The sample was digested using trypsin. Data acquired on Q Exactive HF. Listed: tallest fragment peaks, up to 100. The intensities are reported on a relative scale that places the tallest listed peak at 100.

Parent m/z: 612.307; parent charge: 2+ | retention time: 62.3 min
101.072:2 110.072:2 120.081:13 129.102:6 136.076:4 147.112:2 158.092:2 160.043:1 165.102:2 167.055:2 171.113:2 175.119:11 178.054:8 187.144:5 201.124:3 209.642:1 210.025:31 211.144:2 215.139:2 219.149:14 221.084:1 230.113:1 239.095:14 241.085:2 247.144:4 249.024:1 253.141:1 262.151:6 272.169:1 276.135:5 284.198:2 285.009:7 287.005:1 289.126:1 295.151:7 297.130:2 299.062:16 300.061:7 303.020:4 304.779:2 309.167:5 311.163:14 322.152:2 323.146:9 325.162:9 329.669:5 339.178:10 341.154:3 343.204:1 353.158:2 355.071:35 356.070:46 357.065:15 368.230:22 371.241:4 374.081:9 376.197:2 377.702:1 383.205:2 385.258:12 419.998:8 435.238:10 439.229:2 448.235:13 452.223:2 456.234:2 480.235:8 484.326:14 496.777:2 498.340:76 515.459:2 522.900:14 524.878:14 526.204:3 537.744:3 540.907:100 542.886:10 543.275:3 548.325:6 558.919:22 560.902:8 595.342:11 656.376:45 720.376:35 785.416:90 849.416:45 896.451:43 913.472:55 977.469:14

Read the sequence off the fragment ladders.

The precursor ion (m/z 612.307, charge 2+) has a neutral mass of 1222.599 Da.

We read the y series from the C-terminus, starting from water plus a proton (19.018):
y1 175.119: +156.101 = R
y2 322.152: +147.033 = M(+15.99)
y3 435.238: +113.086 = L/I
y4 548.325: +113.087 = L/I
y6 720.376: +172.051 = maybe D + G; order not shown
y7 849.416: +129.040 = E
y8 977.469: +128.053 = Q
Remainder from the last y ion to MH+: 246.14 = maybe F + V; order not shown

Putting the steps together: {246.14}QE{172.051}LLM[+15.9949]R. This is not a full sequence. L is written for L/I.

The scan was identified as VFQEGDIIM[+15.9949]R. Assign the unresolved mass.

246.14 = VF (calculated 246.137)
172.051 = GD (calculated 172.048)
The peptide's calculated mass is 1222.602 Da.

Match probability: 99%
Peak labels:
y7-CH4SO+	785.42
y8-CH4SO+	913.47
y6-CH4SO+	656.38
y7+	849.42
y6+	720.38
y4-CH4SO+	484.33
y8+	977.47
a2+	219.15
F immonium	120.08
y1+	175.12
y3+	435.24
y8-H2O++	480.24
y4+	548.33
y3-CH4SO+	371.24
b2+	247.14
y2+	322.15
Q immonium	101.07
y1-NH3+	158.09